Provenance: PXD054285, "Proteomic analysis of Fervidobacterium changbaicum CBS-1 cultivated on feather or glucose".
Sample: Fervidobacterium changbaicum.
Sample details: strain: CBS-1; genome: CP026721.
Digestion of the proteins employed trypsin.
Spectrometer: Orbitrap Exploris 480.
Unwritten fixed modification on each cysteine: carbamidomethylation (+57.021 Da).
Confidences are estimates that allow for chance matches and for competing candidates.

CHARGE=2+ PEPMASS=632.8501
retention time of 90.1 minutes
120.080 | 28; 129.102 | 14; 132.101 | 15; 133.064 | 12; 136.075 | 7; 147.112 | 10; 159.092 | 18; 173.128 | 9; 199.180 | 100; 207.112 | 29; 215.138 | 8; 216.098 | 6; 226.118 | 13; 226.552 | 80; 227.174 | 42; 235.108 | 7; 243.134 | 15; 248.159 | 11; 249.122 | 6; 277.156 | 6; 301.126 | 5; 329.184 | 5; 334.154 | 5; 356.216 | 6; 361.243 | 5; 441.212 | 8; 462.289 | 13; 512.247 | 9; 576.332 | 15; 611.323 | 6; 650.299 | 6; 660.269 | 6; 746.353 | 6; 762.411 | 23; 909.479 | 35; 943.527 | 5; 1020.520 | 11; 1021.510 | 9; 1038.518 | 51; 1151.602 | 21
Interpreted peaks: 147.112 = y1, 248.159 = y2, 361.243 = y3, 462.289 = y4, 576.332 = y5, 762.411 = y6, 909.479 = y7, 1038.518 = y8, 1151.602 = y9, 227.174 = b2, 356.216 = b3, 129.102 = y1-H2O, 199.180 = a2, 215.138 = internal-TL, 216.098 = internal-NT, 243.134 = internal-LE, 301.126 = internal-WN, 334.154 = internal-FW, 120.080 = F immonium, 159.092 = W immonium
First choice: ILEFWNTLTK
Probability correct: 99%
Calculated mass: 1263.6863 Da
Bond coverage: 9 of 9
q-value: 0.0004
Protein match: ABC transporter substrate-binding protein (CBS1_00490, A0ABX5QPM8)
Organism: Fervidobacterium changbaicum
Precursor neutral mass: 1263.686 Da